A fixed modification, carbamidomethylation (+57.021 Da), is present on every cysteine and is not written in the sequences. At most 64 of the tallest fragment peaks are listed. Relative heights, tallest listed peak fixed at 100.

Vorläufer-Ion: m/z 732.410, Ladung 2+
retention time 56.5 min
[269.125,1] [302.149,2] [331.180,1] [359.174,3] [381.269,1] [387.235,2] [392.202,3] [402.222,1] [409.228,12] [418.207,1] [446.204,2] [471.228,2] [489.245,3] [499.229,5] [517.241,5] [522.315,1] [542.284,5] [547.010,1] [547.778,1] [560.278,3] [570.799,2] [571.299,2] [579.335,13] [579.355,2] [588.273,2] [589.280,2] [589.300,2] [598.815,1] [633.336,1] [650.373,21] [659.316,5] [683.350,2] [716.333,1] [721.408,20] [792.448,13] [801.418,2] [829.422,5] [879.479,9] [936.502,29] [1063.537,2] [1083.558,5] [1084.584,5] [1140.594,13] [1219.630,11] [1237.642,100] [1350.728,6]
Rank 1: LLPGFGSAAAGLPHR
Chance of being right: 0.99
Mods: none; Calculated monoisotopic mass: 1462.8045 Da; Matched intensity: 82%; Cleavages seen: 12 of 14; Neutral mass: 1462.805 Da
Peak assignments: 409.23 (y3) | 522.32 (y4) | 579.34 (y5) | 650.37 (y6) | 721.41 (y7) | 792.45 (y8) | 879.48 (y9) | 936.50 (y10) | 542.28 (y11^2) | 1140.59 (y12) | 570.80 (y12^2) | 1237.64 (y13) | 1350.73 (y14) | 392.20 (y3-17) | 1219.63 (y13-18) | 302.15 (int PGF) | 359.17 (int PGFG) | 446.20 (int PGFGS) | 517.24 (int PGFGSA) | 571.30 (y12^2 13C)

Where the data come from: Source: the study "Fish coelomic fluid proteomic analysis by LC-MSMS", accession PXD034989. The proteins had been digested by trypsin. The experiment used timsTOF Pro as its mass spectrometer.